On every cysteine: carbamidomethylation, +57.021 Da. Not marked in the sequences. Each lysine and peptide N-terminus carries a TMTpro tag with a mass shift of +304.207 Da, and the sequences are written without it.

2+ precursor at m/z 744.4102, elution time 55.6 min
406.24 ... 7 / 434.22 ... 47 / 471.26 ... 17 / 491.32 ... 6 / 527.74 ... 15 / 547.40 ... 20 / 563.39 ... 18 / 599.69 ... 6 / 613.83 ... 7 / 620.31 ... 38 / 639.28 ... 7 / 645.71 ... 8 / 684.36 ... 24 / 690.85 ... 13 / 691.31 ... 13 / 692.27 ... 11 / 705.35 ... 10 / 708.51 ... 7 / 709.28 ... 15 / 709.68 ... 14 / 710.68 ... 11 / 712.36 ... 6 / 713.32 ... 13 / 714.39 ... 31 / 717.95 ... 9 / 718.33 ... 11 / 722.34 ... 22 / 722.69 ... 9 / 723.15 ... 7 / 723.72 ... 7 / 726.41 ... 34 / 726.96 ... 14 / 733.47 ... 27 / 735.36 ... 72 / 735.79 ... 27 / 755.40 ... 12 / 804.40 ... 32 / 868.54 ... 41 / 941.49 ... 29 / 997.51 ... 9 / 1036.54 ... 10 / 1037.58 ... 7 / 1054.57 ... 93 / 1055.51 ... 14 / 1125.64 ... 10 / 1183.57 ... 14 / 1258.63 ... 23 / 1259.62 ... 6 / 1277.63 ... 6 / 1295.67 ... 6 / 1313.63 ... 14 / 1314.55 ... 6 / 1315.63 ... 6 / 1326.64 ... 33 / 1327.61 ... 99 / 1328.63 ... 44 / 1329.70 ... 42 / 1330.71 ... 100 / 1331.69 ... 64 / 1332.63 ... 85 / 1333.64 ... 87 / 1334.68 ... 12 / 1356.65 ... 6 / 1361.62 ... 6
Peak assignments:
| m/z | ion |
|---|---|
| 547.40 | y5 |
| 684.36 | y6 +H |
| 755.40 | y7 +A |
| 868.54 | y8 +L |
| 997.51 | y9 +E |
| 1054.57 | y10 +G |
| 491.32 | b2 +EG |
| 620.31 | b3 +E |
| 733.47 | b4 +L |
| 804.40 | b5 +A |
| 941.49 | b6 +H |
| 471.26 | b6++ |
| 1125.64 | b8 +LA |
| 563.39 | b8++ |
| 613.83 | b9++ +T |
| 1313.63 | b10 +S |
| 1295.67 | b10-H2O |
| 406.24 | a1 |
| 705.35 | a4 |
| 434.22 | y4 or b1 |
| 527.74 | y10++ or b7++ |
| 1036.54 | b7-H2O or y10-H2O |
| 735.36 | parent-H2O++ |
| 1055.51 | y10 M+1 |
| 1314.55 | b10 M+1 |
First choice: EGELAHLATSR
Estimated probability: 99%
PTMs: only the fixed ones | Formula: C57[13C]7H107N17[15N]2O21 | Calculated monoisotopic mass: 1486.8064 Da | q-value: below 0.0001 | Source protein: TldE/PmbA family protein, Actinobacterial subgroup (KY5_1722, A0A291Q4N7) | Position in protein: 322-332 | Organism: Streptomyces formicae | Residues the ladder does not order: L7-A8

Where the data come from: The analysed material came from Streptomyces formicae. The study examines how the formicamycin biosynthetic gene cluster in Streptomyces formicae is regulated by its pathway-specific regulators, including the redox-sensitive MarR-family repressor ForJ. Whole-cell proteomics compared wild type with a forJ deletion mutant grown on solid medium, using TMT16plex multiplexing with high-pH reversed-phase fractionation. Sample conditions: material: whole-cell biomass; medium: SFM agar; time: 5 days growth. The digest was prepared with trypsin. The spectra come from Orbitrap Eclipse, and fragmentation was by CID. Low-resolution MS/MS; allow 0.5 m/z on fragment masses.